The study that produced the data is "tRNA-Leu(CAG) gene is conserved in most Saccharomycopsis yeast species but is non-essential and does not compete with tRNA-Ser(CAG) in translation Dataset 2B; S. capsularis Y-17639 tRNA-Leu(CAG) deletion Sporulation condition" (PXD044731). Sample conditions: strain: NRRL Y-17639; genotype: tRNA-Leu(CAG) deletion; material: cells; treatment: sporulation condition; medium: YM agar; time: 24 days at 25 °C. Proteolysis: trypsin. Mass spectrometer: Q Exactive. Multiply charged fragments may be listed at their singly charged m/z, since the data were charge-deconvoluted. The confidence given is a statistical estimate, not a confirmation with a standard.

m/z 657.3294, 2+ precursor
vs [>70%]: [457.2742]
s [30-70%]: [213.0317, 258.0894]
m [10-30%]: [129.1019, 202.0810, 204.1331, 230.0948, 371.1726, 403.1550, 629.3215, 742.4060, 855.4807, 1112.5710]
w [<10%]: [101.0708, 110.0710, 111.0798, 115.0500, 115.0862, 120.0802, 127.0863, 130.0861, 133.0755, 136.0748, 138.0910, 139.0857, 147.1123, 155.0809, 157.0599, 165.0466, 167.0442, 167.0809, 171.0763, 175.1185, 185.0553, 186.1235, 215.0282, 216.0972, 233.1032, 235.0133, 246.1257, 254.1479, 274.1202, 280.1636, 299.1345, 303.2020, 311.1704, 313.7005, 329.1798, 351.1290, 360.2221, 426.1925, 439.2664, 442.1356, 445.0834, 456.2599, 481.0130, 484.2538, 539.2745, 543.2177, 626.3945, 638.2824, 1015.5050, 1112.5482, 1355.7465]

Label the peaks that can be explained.
127.09 → internal PG-CO
129.10 → y1-H2O
130.09 → y1-NH3
147.11 → y1
155.08 → internal PG
185.06 → b2-NH3
186.12 → y2-H2O
202.08 → b2
204.13 → y2
230.09 → internal PC[Carbamidomethyl]-CO
246.13 → internal C[Carbamidomethyl]L-CO
254.15 → internal PGV
258.09 → internal PC[Carbamidomethyl]
274.12 → internal C[Carbamidomethyl]L
299.13 → b3
303.20 → y3
311.17 → internal PGVG
360.22 → y4
371.17 → internal PC[Carbamidomethyl]L
442.14 → b4-NH3
457.27 → y5
484.25 → internal PC[Carbamidomethyl]LI
629.32 → y7
742.41 → y8
855.48 → y9
1112.57 → y11

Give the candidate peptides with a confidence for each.
SNPC[Carbamidomethyl]LIGDPGVGK
Assignment confidence: 99%

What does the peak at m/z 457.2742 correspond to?
Peak m/z 457.2742 -> y5: the last 5 residues (PGVGK), charge 1+.